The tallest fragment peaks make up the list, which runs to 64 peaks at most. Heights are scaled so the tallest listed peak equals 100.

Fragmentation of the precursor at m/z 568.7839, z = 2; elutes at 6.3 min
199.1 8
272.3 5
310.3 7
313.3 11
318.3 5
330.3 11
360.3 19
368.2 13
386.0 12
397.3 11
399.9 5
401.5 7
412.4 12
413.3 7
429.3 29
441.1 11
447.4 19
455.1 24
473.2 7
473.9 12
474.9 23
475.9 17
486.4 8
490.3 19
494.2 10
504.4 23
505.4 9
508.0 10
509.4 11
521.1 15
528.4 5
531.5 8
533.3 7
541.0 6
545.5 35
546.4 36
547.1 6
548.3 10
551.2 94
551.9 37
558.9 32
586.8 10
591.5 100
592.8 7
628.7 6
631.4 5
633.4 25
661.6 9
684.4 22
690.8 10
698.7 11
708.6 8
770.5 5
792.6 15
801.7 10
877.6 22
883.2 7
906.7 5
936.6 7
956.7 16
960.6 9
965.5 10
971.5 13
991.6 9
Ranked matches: {"(+42.01)-TSSEVSSNRK": 0.95}
Modifications: acetylation on the N-terminus | Calculated mass: 1135.5469 Da | Share of listed intensity explained: 27% | Protein match: RNA helicase (692360, Q0PZE7) | Residues: 2-11 | Taxon: Bombyx mori | Neutral mass: 1135.553 Da | Stretches of unproven order: T1-S2, S7-K10
Explained peaks:
318.3 → b3
429.3 → b4-H2O
447.4 → b4
486.4 → y4-H2O
504.4 → y4
505.4 → y4 isotope
528.4 → b5-H2O
546.4 → b5
591.5 → y5
633.4 → b6
906.7 → y8

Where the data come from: Sampled organism(s): Bombyx mori. Recorded for this sample: strain: BmN4; material: cell lysate; extract: anti-Ago3 immunoprecipitate. Proteins were cut into peptides with trypsin. Instrument and fragmentation method: LTQ Orbitrap Velos, CID. Fragments were measured at unit resolution, so match them within 0.5 m/z.